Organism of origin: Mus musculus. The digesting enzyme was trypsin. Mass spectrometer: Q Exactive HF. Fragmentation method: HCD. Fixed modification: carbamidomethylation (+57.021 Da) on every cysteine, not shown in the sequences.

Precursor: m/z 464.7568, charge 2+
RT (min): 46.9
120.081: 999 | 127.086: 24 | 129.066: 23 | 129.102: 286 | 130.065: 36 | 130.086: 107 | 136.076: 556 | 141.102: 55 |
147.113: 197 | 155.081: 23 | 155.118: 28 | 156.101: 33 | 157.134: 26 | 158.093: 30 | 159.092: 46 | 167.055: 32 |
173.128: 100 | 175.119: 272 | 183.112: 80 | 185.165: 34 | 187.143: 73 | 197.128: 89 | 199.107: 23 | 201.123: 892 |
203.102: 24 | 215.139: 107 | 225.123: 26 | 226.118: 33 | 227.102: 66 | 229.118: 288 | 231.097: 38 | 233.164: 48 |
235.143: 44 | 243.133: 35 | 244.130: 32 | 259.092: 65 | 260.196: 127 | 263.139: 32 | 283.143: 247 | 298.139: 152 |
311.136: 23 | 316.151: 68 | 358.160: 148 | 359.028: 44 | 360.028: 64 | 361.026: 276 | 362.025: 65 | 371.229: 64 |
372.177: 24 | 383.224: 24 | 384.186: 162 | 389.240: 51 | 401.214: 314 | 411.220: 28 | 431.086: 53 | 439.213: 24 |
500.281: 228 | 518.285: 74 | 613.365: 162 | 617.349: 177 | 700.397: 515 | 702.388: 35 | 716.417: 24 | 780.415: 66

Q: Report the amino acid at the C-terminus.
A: Arginine (R).

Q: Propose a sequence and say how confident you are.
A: DLSLVPER (high, 99%)

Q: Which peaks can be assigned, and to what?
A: 158.09 = y1-NH3 | 175.12 = y1 | 201.12 = a2 | 229.12 = b2 | 298.14 = b3-H2O | 316.15 = b3 | 384.19 = y3-NH3 | 401.21 = y3 | 411.22 = b4-H2O | 500.28 = y4 | 613.37 = y5 | 700.40 = y6

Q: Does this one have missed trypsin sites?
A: Missed sites: 0.

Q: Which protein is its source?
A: Tubulin-specific chaperone C (Tbcc, Q8VCN9), residues 20 to 27.

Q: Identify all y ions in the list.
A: y1, y3, y4, y5 and y6.

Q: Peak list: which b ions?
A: b2 and b3.